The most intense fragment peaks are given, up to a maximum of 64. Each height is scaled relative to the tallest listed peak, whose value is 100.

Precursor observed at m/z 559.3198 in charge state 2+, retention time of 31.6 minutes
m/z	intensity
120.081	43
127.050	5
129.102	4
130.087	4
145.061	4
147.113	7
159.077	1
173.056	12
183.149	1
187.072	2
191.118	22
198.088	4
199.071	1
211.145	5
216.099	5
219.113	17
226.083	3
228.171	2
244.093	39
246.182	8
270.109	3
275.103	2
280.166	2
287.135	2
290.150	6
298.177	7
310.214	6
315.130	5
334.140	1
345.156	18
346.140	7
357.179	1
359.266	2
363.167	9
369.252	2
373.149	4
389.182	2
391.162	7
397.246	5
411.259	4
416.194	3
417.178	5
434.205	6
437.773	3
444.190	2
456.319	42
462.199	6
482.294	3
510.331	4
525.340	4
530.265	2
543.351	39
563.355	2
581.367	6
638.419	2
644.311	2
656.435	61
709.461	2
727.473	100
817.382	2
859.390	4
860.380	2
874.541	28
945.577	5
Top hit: GDAFALSPLVK (99%)
Modified residues: none
Elemental formula: C52H84N12O15
Monoisotopic mass: 1116.6179 Da
Precursor mass error: +6.4 ppm
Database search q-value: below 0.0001
From protein: Methyl-coenzyme M reductase subunit alpha (mcrA, Q6LWZ5)
Observed mass: 1116.625 Da
Order not shown by the fragments: G1-D2
Peak identities: 120.081 immonium F | 129.102 y1-18 | 130.087 y1-17 | 145.061 a2 | 147.113 y1 | 159.077 int(DA-28) | 173.056 b2 | 183.149 int(PL-28) | 187.072 int(DA) | 191.118 int(AF-28) | 211.145 int(PL) | 216.099 a3 | 219.113 int(AF) | 226.083 b3-18 | 228.171 y2-18 | 244.093 b3 | 246.182 y2 | 280.166 int(LSP-18) | 290.150 int(AFA) | 298.177 int(LSP) | 310.214 int(PLV) | 334.140 int(DAF) | 359.266 y3 | 363.167 a4 | 373.149 b4-18 | 391.162 b4 | 397.246 int(SPLV) | 411.259 int(LSPL) | 434.205 a5 | 437.773 y8^2+ | 444.190 b5-18 | 456.319 y4 | 462.199 b5 | 525.340 y5-18 | 543.351 y5 | 638.419 y6-18 | 644.311 b7-18 | 656.435 y6 | 709.461 y7-18 | 727.473 y7 | 874.541 y8 | 945.577 y9

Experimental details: The study's record names Nitratidesulfovibrio vulgaris str. Hildenborough and Methanococcus maripaludis S2. Sample details: treatment: monoculture; material: whole cells; medium: CCMA medium, anaerobic, 37 °C; time: stationary phase. Proteins were subjected to digestion with trypsin. Instrument: Orbitrap Exploris 480; fragmentation: HCD.